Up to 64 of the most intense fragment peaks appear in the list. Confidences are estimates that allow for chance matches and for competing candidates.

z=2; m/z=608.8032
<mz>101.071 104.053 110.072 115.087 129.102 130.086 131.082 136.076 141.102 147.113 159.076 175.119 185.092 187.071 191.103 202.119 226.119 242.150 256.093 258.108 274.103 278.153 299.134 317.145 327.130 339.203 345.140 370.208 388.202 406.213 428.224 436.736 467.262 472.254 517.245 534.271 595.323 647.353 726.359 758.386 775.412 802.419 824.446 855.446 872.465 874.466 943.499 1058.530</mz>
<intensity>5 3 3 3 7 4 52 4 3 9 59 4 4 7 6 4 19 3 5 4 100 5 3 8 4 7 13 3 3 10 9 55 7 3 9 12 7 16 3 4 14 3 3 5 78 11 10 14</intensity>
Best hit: SADAPQIQQMK
Conf.: confident
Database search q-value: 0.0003 | Protein's organism: Mus musculus | Precursor neutral mass: 1215.592 Da | Cleavage: one end was not made by the enzyme | Order not shown by the fragments: S1-A2
Marked peaks: b3 = 274.103; y7 = 872.465; b2 = 159.076; y7++ = 436.736; a2 = 131.082; int. PQ = 226.119; y5 = 647.353; y6 = 775.412; y9 = 1058.530; b4 = 345.140; y4 = 534.271; y3 = 406.213; y8 = 943.499; y1 = 147.113; y7-NH3++ = 428.224; y4-NH3 = 517.245; a4 = 317.145; y1-H2O = 129.102; int. AD = 187.071; int. PQI = 339.203; int. PQIQ = 467.262; int. PQIQQ = 595.323; imm(Q) = 101.071; b3-H2O = 256.093; y2 = 278.153; y7-NH3 = 855.446; y1-NH3 = 130.086; int. ADA = 258.108; b4-H2O = 327.130; y6-NH3 = 758.386; imm(M) = 104.053; int. QI = 242.150; int. QIQ = 370.208; y3-H2O = 388.202; y8++ = 472.254; int. PQIQQM = 726.359

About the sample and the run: Sample origin: Mus musculus. Sample details: material: brain. Digested with trypsin. Source instrument: Q Exactive.